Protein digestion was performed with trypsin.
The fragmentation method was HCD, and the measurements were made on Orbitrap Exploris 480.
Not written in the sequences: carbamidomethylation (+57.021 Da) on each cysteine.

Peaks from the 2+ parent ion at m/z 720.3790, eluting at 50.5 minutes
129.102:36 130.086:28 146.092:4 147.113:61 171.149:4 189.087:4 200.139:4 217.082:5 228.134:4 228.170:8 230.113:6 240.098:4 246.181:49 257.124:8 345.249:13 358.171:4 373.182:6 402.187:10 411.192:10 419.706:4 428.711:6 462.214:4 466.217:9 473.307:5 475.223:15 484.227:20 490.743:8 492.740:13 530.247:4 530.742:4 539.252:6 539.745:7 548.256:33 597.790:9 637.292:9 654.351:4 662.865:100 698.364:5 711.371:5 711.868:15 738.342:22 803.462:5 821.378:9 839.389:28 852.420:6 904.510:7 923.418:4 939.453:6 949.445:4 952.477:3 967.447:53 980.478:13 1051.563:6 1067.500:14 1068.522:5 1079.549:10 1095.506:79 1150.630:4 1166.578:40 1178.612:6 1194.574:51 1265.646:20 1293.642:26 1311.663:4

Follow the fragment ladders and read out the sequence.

The precursor's neutral mass is 1438.743 Da, given m/z 720.3790 and charge 2+.

y series read C-terminus first; origin at water plus a proton (19.018):
y1 147.113: +128.095 = K
y2 246.181: +99.068 = V
y3 345.249: +99.068 = V
y4 473.307: +128.058 = Q
y(n) 803.462: +330.155 = an unresolved gap
y(n) 904.510: +101.048 = T
From the last y ion to the intact peptide (MH+): 535.24 = an unresolved gap

b fragments, read from the N-terminus, starting with one proton (1.007):
b2 217.082: +216.075 = a gap that may be D + T, or E + S (this step gives no order)
b3 373.182: +156.100 = R
b5 637.292: +264.110 = a gap that may be T + Y (this step gives no order)
b6 738.342: +101.050 = T
b7 839.389: +101.047 = T
b8 967.447: +128.058 = Q
b9 1095.506: +128.059 = Q
b10 1194.574: +99.068 = V
b11 1293.642: +99.068 = V
Delta mass, final b ion to full peptide (MH+ minus water): 128.10 = K

Across the two ladders, b 373.182 to the complement of y 904.510: 163.07 = Y

Together the steps give <216.075>RYTTTQQVVK, with each open stretch written as its mass.

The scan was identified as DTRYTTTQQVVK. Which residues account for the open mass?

216.075 Da is DT, whose residues add up to 216.075.
Its calculated mass is 1438.742 Da, and the precursor gives 1438.743.

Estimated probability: 99%
Interpreted peaks: {"129.102": "y1-H2O", "130.086": "y1-NH3", "147.113": "y1", "189.087": "a2", "200.139": "internal QV-CO", "217.082": "b2", "228.134": "internal QV", "228.170": "y2-H2O", "230.113": "internal TQ", "246.181": "y2", "257.124": "internal QQ", "345.249": "y3", "358.171": "internal TQQ", "373.182": "b3", "411.192": "b7-H2O^2", "473.307": "y4", "475.223": "b8-H2O^2", "484.227": "b8^2", "539.252": "b9-H2O^2", "539.745": "b9-NH3^2", "548.256": "b9^2", "597.790": "b10^2", "637.292": "b5", "654.351": "y11-NH3^2", "662.865": "y11^2", "711.371": "prec-H2O^2", "711.868": "prec-NH3^2", "738.342": "b6", "803.462": "y7", "821.378": "b7-H2O", "839.389": "b7", "904.510": "y8", "939.453": "a8", "949.445": "b8-H2O", "967.447": "b8", "1095.506": "b9", "1166.578": "a10", "1194.574": "b10", "1265.646": "a11", "1293.642": "b11"}